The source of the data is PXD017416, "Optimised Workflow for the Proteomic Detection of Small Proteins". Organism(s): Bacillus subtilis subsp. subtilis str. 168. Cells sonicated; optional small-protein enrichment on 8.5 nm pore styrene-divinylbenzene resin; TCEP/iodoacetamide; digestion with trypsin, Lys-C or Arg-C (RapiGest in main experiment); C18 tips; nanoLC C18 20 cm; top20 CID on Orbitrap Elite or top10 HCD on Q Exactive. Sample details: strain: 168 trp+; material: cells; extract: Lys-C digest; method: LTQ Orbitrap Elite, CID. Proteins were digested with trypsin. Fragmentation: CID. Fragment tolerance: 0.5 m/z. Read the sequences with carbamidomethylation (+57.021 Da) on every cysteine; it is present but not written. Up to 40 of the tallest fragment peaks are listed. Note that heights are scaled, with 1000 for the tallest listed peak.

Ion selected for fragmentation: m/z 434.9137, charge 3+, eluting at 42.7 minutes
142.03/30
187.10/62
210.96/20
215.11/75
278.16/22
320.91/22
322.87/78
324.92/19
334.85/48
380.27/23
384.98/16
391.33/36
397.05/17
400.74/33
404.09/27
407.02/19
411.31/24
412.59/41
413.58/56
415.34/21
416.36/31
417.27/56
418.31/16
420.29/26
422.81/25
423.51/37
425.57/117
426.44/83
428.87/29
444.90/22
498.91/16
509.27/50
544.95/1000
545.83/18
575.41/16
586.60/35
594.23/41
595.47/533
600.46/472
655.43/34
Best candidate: LTAEEAIQTAKK - 99%
Modifications: none
Molecular formula: C56H99N15O20
Calculated monoisotopic mass: 1301.7191 Da
Bonds covered: 5 of 11
Protein match: Inosose isomerase (iolI, P42419)
Observed mass: 1301.719 Da
Order not fixed by the main ion series: A6-K12
Matched peaks: 187.10: a2, 215.11: b2, 380.27: y7 2+, 415.34: b4, 444.90: y8 2+, 509.27: y9 2+, 544.95: y10 2+, 595.47: y11 2+